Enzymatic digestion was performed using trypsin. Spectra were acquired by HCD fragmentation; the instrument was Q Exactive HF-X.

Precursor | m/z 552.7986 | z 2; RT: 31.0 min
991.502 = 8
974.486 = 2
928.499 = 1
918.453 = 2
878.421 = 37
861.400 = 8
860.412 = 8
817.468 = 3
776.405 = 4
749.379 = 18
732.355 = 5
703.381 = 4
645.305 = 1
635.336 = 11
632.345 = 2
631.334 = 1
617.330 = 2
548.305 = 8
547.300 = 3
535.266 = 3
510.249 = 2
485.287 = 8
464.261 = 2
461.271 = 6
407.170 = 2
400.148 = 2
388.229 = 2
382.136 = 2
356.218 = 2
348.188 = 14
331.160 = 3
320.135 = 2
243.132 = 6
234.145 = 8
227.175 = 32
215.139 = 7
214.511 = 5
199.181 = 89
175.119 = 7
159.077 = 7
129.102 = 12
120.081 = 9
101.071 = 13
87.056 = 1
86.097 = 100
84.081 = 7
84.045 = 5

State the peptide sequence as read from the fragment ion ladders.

Taking the precursor at m/z 552.7986 with its charge of 2+, we get a neutral mass of 1103.583 Da.

The y-ion series, read from the C-terminus, with a start of 19.018 (water plus a proton):
y2 234.145: +215.127 = possibly K + S (order not shown)
y3 348.188: +114.043 = N
y4 461.271: +113.083 = L/I
y5 548.305: +87.034 = S
y6 635.336: +87.031 = S
y7 749.379: +114.043 = N
y8 878.421: +129.042 = E
y9 991.502: +113.081 = L/I
Going from the last y ion to the whole peptide (MH+): 113.09 = L/I

b series, reading in from the N-terminus, initial value a proton (1.007):
b2 227.175: +226.168 = tentatively L/I + L/I
b3 356.218: +129.043 = E

These singly charged ions give only part of the sequence: LLENSSLN<gap 215.127>. Leu and Ile weigh the same, so both are written L.

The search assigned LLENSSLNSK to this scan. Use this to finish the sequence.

SK weighs 215.127, for the gap of 215.127.
Peptide mass: 1103.582 Da (calculated).

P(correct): 0.99
Marked peaks:
* 234.145 = y2
* 348.188 = y3
* 461.271 = y4
* 548.305 = y5
* 635.336 = y6
* 749.379 = y7
* 878.421 = y8
* 991.502 = y9
* 227.175 = b2
* 356.218 = b3
* 129.102 = y1-H2O
* 331.160 = y3-NH3
* 617.330 = y6-H2O
* 732.355 = y7-NH3
* 860.412 = y8-H2O
* 861.400 = y8-NH3
* 974.486 = y9-NH3
* 199.181 = a2
* 215.139 = internal LE-CO
* 243.132 = internal LE
* 84.045 = Imm-E-H2O
* 84.081 = Imm-K-NH3
* 86.097 = Imm-L/I
* 87.056 = Imm-N